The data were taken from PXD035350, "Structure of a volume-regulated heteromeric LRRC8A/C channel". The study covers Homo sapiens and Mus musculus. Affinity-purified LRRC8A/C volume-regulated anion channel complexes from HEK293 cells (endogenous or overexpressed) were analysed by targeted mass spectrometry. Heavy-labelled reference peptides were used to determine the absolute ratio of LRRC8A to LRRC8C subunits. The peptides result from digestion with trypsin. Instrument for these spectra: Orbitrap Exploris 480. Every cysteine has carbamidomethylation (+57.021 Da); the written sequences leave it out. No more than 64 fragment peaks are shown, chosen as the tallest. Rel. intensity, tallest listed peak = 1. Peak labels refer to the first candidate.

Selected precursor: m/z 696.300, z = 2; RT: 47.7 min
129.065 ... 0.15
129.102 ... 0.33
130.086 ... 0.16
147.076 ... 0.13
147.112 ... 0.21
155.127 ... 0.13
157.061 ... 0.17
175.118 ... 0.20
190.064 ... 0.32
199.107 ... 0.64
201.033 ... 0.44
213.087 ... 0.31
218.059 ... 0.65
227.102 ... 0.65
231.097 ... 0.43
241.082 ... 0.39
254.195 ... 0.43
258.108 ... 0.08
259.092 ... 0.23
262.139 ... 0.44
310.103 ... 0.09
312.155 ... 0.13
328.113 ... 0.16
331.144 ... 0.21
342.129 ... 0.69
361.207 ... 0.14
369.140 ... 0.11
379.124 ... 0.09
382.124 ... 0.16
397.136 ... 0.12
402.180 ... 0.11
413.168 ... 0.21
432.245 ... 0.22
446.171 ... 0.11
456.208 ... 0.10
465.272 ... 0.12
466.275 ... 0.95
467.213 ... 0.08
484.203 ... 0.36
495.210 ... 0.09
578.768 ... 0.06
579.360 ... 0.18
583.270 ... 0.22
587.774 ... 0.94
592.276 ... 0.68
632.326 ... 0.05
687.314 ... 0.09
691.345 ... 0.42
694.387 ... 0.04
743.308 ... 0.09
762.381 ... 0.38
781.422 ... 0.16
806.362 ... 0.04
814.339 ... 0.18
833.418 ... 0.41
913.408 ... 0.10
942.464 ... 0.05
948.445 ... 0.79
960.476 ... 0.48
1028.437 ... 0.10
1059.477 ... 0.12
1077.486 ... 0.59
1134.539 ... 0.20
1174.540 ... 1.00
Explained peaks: 147.112 y1, 262.139 y2, 361.207 y3, 432.245 y4, 592.276 y5, 691.345 y6, 762.381 y7, 833.418 y8, 948.445 y9, 1077.486 y10, 1174.540 y11, 587.774 y11^2, 218.059 b2, 129.102 y1-18, 130.086 y1-17, 1059.477 y10-18, 578.768 y11-18^2, 190.064 a2, 199.107 internal PE-28, 227.102 internal PE, 258.108 internal DAA, 331.144 internal AVC, 342.129 internal PED, 402.180 internal AAVC, 413.168 internal PEDA, 446.171 internal CAVD, 484.203 internal PEDAA, 583.270 internal PEDAAV
First choice: GCPEDAAVCAVDK (0.99)
Modified residues: only the fixed ones
Elemental formula: C55H90N16O22S2
Theoretical neutral mass: 1390.5857 Da
Matched intensity: 61%
Bonds covered: 11 of 12
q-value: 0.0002
Protein: Cation-independent mannose-6-phosphate receptor (IGF2R, P11717)
Location: 530-542
Observed mass: 1390.585 Da
Stretches of unproven order: G1-C2